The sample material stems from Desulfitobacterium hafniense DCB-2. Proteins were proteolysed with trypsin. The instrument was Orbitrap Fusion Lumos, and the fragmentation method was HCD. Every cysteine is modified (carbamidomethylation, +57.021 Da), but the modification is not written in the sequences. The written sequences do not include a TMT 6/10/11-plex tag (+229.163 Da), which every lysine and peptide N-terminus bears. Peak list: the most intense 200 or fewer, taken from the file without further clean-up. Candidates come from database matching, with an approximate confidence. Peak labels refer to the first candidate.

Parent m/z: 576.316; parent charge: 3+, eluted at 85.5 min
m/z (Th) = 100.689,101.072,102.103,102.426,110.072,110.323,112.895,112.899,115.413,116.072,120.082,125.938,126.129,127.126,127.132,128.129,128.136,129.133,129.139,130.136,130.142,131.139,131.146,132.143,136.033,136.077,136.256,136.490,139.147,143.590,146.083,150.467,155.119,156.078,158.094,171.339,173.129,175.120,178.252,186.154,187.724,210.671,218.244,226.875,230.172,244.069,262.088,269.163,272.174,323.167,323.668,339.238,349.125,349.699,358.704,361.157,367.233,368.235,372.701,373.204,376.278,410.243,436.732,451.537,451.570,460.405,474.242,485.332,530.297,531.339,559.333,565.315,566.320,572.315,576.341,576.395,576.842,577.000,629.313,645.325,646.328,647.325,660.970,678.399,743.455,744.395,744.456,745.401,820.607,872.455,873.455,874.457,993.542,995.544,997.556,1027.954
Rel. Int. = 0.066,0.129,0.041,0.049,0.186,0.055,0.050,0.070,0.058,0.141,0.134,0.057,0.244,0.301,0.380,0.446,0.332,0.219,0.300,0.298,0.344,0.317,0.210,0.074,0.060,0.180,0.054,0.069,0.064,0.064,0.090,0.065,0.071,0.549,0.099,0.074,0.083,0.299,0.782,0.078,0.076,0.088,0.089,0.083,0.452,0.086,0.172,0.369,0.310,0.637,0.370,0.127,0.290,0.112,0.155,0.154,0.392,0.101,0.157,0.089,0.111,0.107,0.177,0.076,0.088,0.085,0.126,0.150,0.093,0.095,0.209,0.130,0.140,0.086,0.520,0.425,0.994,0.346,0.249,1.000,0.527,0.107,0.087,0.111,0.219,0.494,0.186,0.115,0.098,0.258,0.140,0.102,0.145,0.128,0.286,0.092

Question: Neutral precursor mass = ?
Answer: A neutral mass of 1725.926 Da follows from (m/z − 1.00728) × 3.

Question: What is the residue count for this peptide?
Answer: Peptide length = 13 residues.

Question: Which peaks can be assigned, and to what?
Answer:
156.078 y1
269.163 y2
629.313 y6
367.233 b1
530.297 b2
645.325 b3
323.167 b3++
744.395 b4
372.701 b4++
872.455 b5
436.732 b5++
565.315 y6-CH4SO
678.399 y7-CH4SO
339.238 a1
262.088 int. GGM[Oxidation]
361.157 int. GGM[Oxidation]V
101.072 immonium Q
110.072 immonium H
136.077 immonium Y
230.172 intact tag
126.129 reporter ion
127.126 reporter ion
127.132 reporter ion
128.129 reporter ion
128.136 reporter ion
129.133 reporter ion
129.139 reporter ion
130.136 reporter ion
130.142 reporter ion
131.139 reporter ion
131.146 reporter ion
132.143 reporter ion M+1
323.668 b3++ M+1
368.235 b1 M+1
373.204 b4++ M+1
646.328 b3 M+1
745.401 b4 M+1
873.455 b5 M+1
874.457 b5 M+2

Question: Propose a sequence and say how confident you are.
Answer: {"HYDVQLIGGM[Oxidation]VLH": 0.99}